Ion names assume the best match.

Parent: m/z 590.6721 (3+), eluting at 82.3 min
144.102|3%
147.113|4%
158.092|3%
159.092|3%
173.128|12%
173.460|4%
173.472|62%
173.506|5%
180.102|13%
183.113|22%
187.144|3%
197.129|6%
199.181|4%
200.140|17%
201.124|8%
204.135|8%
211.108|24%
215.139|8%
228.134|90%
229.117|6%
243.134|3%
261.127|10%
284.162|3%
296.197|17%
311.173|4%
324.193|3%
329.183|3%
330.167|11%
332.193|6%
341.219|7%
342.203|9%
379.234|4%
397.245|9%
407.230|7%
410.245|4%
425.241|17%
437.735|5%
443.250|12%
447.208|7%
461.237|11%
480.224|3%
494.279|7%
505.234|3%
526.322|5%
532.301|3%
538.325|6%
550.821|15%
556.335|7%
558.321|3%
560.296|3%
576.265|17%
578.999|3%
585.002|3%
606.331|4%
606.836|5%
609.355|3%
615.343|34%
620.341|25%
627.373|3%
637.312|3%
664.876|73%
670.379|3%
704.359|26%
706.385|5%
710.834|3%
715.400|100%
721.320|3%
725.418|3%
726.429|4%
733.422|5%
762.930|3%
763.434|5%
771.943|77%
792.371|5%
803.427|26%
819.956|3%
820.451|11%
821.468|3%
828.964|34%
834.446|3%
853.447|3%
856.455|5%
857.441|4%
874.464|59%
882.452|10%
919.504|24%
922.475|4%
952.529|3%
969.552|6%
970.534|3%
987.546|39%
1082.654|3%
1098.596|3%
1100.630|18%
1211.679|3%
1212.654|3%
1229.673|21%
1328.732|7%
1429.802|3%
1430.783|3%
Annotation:
715.400,y13++
228.134,b2
771.943,y14++
664.876,y12++
874.464,y8
987.546,y9
615.343,y11++
828.964,y15++
704.359,y6
803.427,y7
211.108,b2-NH3
183.113,int(TV-H2O)
1229.673,y11
1100.630,y10
576.265,y5
200.140,a2
425.241,b4-NH3
550.821,y10++
443.250,int(ITVE)
173.128,int(TV-CO)
330.167,int(TVE)
820.451,y15-NH3++
461.237,y4
342.203,int(VEL)
204.135,y2
215.139,int(IT)
201.124,int(TV)
494.279,y9++
1328.732,y12
341.219,b3
229.117,int(VE)
332.193,y3
197.129,int(IT-H2O)
763.434,y14-NH3++
606.836,y11-H2O++ isotope
437.735,y8++
856.455,y8-H2O
857.441,y8-NH3
311.173,int(NIT-H2O)
606.331,y11-H2O++
147.113,y1
762.930,y14-H2O++
187.144,int(IT-CO)
243.134,int(EL)
329.183,int(NIT)
324.193,b3-NH3
1212.654,y11-NH3
819.956,y15-H2O++
585.002,precursor-NH3+++
670.379,b6
1429.802,y13
Candidates:
1) LNITVELLAVKDEQGK, 99%
Modified residues: none
Formula: C78H136N20O26
Precursor mass error: +0.6 ppm
Bonds covered: 15 of 15
Source protein: BPI fold-containing family A member 1 (BPIFA1, Q5XW65)
Taxon: Sus scrofa
Residues whose order the peaks leave open: none

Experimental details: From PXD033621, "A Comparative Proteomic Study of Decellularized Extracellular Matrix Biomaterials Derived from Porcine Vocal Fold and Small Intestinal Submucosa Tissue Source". Species sampled: Sus scrofa. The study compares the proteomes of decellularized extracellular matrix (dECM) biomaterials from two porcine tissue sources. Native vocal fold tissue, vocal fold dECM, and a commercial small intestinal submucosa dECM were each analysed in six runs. Proteolysis: trypsin. Which instrument? Orbitrap Fusion.